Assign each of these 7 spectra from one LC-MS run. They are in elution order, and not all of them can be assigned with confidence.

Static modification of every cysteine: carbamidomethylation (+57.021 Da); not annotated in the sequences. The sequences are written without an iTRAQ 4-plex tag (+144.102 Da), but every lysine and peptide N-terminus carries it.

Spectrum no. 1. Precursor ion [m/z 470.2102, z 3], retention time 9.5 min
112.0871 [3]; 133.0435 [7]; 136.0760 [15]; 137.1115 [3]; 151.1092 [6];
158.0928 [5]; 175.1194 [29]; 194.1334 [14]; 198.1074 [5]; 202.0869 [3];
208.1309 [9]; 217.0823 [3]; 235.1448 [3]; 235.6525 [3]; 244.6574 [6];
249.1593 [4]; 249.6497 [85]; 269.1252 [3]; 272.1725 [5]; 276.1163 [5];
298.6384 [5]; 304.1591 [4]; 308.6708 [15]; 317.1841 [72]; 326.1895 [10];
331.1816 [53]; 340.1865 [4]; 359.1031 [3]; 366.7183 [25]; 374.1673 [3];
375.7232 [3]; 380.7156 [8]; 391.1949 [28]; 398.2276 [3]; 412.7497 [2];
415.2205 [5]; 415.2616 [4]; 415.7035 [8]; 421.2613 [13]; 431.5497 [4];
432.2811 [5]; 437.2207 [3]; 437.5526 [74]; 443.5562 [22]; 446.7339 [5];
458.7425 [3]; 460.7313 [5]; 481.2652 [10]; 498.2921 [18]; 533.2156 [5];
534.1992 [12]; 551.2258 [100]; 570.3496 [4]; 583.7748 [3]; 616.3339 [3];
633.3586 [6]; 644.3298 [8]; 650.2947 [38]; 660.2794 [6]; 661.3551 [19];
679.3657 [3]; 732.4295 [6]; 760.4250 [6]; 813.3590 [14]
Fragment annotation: 175.1194 is y1 +R | 304.1591 is y2 +E | 391.1949 is y3 +S | 551.2258 is y4 +C | 276.1163 is y4(2+) | 650.2947 is y5 +V | 813.3590 is y6 +Y | 151.1092 is b1(2+) +R | 208.1309 is b2(2+) +N | 298.6384 is b3(2+) +T[+79.9663] | 158.0928 is y1-17 | 374.1673 is y3-17 | 533.2156 is y4-18 | 534.1992 is y4-17 | 398.2276 is b2-17 | 498.2921 is b3-98 | 249.6497 is b3-98(2+) | 661.3551 is b4-98 | 331.1816 is b4-98(2+) | 760.4250 is b5-98 | 380.7156 is b5-98(2+) | 460.7313 is b6-98(2+) | 437.5526 is precursor-98(3+) | 217.0823 is int(SE) | 112.0871 is Imm-R-17 | 133.0435 is Imm-C(cam) | 136.0760 is Imm-Y
Call: RNT[+79.9663]YVCSER
P(correct): 99%
Modifications: phosphorylation on T3
Formula: C51[13C]3H90N18[15N]O21PS
Species: Homo sapiens

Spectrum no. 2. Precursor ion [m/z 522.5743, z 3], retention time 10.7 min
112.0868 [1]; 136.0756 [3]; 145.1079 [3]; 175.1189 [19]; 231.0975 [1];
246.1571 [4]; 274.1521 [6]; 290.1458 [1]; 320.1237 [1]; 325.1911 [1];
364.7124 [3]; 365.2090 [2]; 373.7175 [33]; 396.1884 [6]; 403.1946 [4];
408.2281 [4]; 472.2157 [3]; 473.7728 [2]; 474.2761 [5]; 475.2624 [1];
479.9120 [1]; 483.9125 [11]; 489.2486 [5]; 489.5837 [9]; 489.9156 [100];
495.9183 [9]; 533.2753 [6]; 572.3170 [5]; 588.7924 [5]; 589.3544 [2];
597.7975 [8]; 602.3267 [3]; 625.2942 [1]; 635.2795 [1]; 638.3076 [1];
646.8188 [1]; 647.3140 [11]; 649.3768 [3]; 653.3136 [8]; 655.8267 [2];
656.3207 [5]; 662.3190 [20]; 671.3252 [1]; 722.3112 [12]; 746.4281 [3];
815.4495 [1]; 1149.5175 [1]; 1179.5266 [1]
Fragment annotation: 175.1189 is y1 +R | 290.1458 is y2 +D | 649.3768 is y4 +SK | 325.1911 is y4(2+) | 746.4281 is y5 +P | 373.7175 is y5(2+) | 274.1521 is b1 +E | 403.1946 is b2 +E | 364.7124 is y5-18(2+) | 815.4495 is y6-98 | 408.2281 is y6-98(2+) | 533.2753 is y8-98(2+) | 597.7975 is y9-98(2+) | 472.2157 is b3-18 | 635.2795 is b4-18 | 722.3112 is b5-98 | 647.3140 is b9-98(2+) | 246.1571 is a1 | 489.9156 is precursor-98(3+) | 475.2624 is int(SKD) | 572.3170 is int(PSKD) | 112.0868 is Imm-R-17 | 136.0756 is Imm-Y | 145.1079 is tag ion | 365.2090 is y5-18(2+) M+1
Call: EESYS[+79.9663]PSKDR
P(correct): 98%
Modifications: phosphorylation on S5
Formula: C57[13C]6H101N16[15N]2O26P
Species: Homo sapiens

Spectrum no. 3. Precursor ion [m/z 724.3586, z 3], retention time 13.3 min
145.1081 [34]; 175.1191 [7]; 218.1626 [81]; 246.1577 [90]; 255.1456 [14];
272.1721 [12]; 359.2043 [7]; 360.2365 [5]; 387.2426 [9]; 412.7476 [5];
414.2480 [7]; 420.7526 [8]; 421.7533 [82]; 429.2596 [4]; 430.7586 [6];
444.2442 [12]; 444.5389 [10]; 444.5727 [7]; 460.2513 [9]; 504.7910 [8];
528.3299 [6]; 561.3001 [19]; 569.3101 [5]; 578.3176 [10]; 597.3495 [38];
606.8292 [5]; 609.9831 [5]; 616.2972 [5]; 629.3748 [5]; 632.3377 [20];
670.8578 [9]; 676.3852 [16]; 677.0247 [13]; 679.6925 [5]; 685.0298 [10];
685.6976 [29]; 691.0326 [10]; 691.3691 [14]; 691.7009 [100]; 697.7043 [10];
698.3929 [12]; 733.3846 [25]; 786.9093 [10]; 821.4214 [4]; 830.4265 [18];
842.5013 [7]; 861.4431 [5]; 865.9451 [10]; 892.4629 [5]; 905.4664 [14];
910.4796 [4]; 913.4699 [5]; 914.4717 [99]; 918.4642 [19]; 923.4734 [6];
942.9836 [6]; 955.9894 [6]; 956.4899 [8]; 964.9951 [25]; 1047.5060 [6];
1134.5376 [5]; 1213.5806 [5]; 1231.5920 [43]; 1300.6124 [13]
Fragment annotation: 175.1191 is y1 +R | 272.1721 is y2 +P | 359.2043 is y3 +S | 460.2513 is y4 +T | 561.3001 is y5 +T | 632.3377 is y6 +A | 733.3846 is y7 +T | 861.4431 is y8 +Q | 918.4642 is y9 +G | 1047.5060 is y10 +E | 1134.5376 is y11 +S | 1231.5920 is y12 +P | 616.2972 is y12(2+) | 246.1577 is b1 +T | 414.2480 is b3 +PA | 387.2426 is b5(2+) +SK | 255.1456 is y2-17 | 1213.5806 is y12-18 | 1300.6124 is y13-98 | 786.9093 is y14-98(2+) | 830.4265 is y15-98(2+) | 865.9451 is y16-98(2+) | 914.4717 is y17-98(2+) | 842.5013 is b6-98 | 421.7533 is b6-98(2+) | 578.3176 is b9-98(2+) | 606.8292 is b10-98(2+) | 670.8578 is b11-98(2+) | 218.1626 is a1 | 691.7009 is precursor-98(3+) | 360.2365 is int(SK) | 528.3299 is int(PASK) | 145.1081 is tag ion
Call: TPASKS[+79.9663]PSEGQTATTSPR
P(correct): 99%
Modifications: phosphorylation on S6
Formula: C81[13C]6H148N25[15N]2O35P
Species: Homo sapiens

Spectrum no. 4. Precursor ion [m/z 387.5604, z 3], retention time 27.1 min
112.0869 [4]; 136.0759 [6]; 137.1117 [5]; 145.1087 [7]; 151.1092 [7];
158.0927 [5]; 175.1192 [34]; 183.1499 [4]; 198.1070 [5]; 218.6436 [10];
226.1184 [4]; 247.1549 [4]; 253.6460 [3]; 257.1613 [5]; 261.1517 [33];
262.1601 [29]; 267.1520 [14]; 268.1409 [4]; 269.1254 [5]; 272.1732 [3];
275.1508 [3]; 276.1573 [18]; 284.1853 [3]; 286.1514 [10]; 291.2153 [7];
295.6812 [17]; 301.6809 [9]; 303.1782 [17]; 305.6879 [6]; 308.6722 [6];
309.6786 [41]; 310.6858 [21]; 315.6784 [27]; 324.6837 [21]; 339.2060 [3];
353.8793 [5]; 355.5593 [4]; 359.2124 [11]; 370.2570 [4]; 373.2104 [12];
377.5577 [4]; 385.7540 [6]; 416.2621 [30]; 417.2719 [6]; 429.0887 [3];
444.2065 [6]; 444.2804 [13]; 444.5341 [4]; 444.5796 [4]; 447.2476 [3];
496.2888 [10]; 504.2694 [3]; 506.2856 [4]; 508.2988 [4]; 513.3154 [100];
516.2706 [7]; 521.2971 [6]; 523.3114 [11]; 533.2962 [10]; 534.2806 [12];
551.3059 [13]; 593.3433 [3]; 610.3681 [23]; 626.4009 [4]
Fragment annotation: 175.1192 is y1 +R | 303.1782 is y2 +Q | 416.2621 is y3 +I | 513.3154 is y4 +P | 257.1613 is y4(2+) | 610.3681 is y5 +P | 305.6879 is y5(2+) | 151.1092 is b1(2+) +R | 551.3059 is b3 +YS | 276.1573 is b3(2+) | 324.6837 is b4(2+) +P | 373.2104 is b5(2+) +P | 158.0927 is y1-17 | 286.1514 is y2-17 | 496.2888 is y4-17 | 593.3433 is y5-17 | 447.2476 is b2-17 | 533.2962 is b3-18 | 534.2806 is b3-17 | 267.1520 is b3-18(2+) | 315.6784 is b4-18(2+) | 523.3114 is a3 | 339.2060 is int(PIQ) | 112.0869 is Imm-R-17 | 136.0759 is Imm-Y | 145.1087 is tag ion | 417.2719 is y3 M+1
Call: RYSPPIQR
P(correct): 99%
Modifications: only the fixed ones
Formula: C49[13C]3H85N16[15N]O13
Species: Homo sapiens

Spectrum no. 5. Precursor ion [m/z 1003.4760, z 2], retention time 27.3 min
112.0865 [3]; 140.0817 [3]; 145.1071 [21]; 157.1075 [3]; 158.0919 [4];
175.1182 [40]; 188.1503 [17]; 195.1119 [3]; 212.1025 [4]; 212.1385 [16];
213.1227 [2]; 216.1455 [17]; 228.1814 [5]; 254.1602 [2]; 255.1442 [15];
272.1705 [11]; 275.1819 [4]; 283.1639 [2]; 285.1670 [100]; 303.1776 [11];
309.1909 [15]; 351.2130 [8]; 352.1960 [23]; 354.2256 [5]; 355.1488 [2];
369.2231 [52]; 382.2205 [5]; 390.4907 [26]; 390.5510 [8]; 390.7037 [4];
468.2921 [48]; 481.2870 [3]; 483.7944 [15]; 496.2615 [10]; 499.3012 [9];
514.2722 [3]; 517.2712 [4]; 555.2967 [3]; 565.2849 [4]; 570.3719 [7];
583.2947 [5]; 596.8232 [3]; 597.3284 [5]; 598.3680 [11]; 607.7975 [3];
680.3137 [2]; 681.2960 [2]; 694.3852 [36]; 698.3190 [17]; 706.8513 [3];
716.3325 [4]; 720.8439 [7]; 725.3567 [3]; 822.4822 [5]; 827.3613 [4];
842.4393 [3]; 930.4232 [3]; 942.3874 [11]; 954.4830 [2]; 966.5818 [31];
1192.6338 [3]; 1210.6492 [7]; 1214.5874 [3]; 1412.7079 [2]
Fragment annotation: 175.1182 is y1 +R | 272.1705 is y2 +P | 369.2231 is y3 +P | 468.2921 is y4 +V | 597.3284 is y5 +E | 694.3852 is y6 +P | 966.5818 is y7 +K | 483.7944 is y7(2+) | 1210.6492 is y9 +ED | 1412.7079 is y11 +SD | 706.8513 is y11(2+) | 216.1455 is b1 +A | 157.1075 is y1-18 | 158.0919 is y1-17 | 254.1602 is y2-18 | 255.1442 is y2-17 | 351.2130 is y3-18 | 352.1960 is y3-17 | 1192.6338 is y9-18 | 596.8232 is y9-18(2+) | 285.1670 is b2-98 | 382.2205 is b3-98 | 496.2615 is b4-98 | 583.2947 is b5-98 | 698.3190 is b6-98 | 827.3613 is b7-98 | 942.3874 is b8-98 | 1214.5874 is b9-98 | 607.7975 is b9-98(2+) | 720.8439 is b11-98(2+) | 188.1503 is a1 | 355.1488 is a2 | 954.4830 is precursor-98(2+) | 195.1119 is int(PP) | 212.1025 is int(PN) | 481.2870 is int(KPE-18) | 499.3012 is int(KPE) | 517.2712 is int(EDK) | 598.3680 is int(KPEV) | 112.0865 is Imm-R-17 | 145.1071 is tag ion
Call: AS[+79.9663]PNSDEDKPEVPPR
P(correct): 95%
Modifications: phosphorylation on S2
Formula: C76[13C]6H133N22[15N]2O32P
Species: Homo sapiens

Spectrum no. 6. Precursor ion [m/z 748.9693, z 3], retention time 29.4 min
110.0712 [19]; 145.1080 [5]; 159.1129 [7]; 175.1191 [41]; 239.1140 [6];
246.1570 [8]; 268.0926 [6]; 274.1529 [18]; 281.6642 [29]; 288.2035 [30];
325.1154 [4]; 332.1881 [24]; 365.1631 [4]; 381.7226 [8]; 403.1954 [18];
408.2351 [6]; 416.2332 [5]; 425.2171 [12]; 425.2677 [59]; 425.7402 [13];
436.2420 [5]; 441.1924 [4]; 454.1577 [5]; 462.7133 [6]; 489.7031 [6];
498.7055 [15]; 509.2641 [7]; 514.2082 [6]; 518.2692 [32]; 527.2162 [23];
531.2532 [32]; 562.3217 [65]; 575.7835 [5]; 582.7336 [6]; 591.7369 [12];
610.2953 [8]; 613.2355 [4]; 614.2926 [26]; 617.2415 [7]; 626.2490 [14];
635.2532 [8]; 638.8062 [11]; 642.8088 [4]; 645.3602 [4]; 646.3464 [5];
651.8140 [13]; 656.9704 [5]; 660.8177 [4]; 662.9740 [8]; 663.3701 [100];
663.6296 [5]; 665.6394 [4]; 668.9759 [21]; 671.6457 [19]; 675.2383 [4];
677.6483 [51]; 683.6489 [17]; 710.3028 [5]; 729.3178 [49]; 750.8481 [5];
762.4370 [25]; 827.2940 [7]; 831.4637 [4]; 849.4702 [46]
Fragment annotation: 175.1191 is y1 +R | 288.2035 is y2 +I | 562.3217 is y4 +HH | 281.6642 is y4(2+) | 663.3701 is y5 +T | 332.1881 is y5(2+) | 762.4370 is y6 +V | 381.7226 is y6(2+) | 849.4702 is y7 +S | 518.2692 is y9(2+) +GE | 575.7835 is y10(2+) +D | 274.1529 is b1 +E | 403.1954 is b2 +E | 531.2532 is b3 +Q | 827.2940 is b5 +T[+79.9663]D | 408.2351 is y3-17 | 645.3602 is y5-18 | 646.3464 is y5-17 | 831.4637 is y7-18 | 416.2332 is y7-18(2+) | 509.2641 is y9-18(2+) | 610.2953 is y11-98(2+) | 660.8177 is y12-98(2+) | 614.2926 is b4-98 | 729.3178 is b5-98 | 246.1570 is a1 | 239.1140 is int(TH) | 425.2171 is int(SVTH) | 110.0712 is Imm-H | 145.1080 is tag ion
Call: EEQT[+79.9663]DTS[+79.9663]DGESVTHHIR
P(correct): 90%
Modifications: phosphorylation on T4 and phosphorylation on S7
Formula: C81[13C]3H135N26[15N]O41P2
Species: Homo sapiens

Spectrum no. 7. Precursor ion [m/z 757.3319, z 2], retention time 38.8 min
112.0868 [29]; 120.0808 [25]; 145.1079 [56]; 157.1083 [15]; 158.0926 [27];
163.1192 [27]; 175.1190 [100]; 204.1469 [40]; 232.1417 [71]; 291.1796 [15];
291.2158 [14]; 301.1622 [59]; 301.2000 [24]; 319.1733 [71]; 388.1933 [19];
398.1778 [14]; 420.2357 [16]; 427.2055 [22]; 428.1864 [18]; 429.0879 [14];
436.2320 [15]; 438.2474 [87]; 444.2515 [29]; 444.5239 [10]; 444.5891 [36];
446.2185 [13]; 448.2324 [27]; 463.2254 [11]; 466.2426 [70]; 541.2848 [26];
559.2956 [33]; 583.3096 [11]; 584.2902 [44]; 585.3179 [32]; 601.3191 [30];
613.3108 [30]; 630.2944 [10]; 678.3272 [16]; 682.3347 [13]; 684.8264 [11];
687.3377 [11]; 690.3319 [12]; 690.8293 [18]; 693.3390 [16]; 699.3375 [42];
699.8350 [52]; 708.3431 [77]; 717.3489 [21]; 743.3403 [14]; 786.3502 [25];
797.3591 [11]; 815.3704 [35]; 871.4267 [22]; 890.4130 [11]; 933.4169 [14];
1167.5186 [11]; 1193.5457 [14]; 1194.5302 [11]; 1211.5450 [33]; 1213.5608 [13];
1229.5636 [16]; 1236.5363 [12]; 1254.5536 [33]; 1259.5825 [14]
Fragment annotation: 175.1190 is y1 +R | 232.1417 is b1 +S | 319.1733 is b2 +S | 466.2426 is b3 +F | 613.3108 is b4 +F | 815.3704 is b6 +SD | 157.1083 is y1-18 | 158.0926 is y1-17 | 388.1933 is y4-98 | 601.3191 is y6-98 | 301.1622 is b2-18 | 448.2324 is b3-18 | 682.3347 is b5-18 | 797.3591 is b6-18 | 204.1469 is a1 | 291.1796 is a2 | 438.2474 is a3 | 585.3179 is a4 | 708.3431 is precursor-98(2+) | 112.0868 is Imm-R-17 | 120.0808 is Imm-F | 145.1079 is tag ion
Call: SSFFSDRGS[+79.9663]GSR
P(correct): 75%
Other contenders: SSFFSDRGSGS[+79.9663]R, probability 25%
Same sequence; the site is what is uncertain.
Species: Homo sapiens

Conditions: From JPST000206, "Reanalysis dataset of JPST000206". The sample comes from Homo sapiens. Conditions of this sample: strain: HCT116; material: cells; extract: IMAC phosphopeptide enrichment; itraq mix: metastatic clone (116, 117) and non-metastatic parent clone (114, 115). Cleavage enzyme: trypsin. Spectra were acquired on LTQ Orbitrap Velos.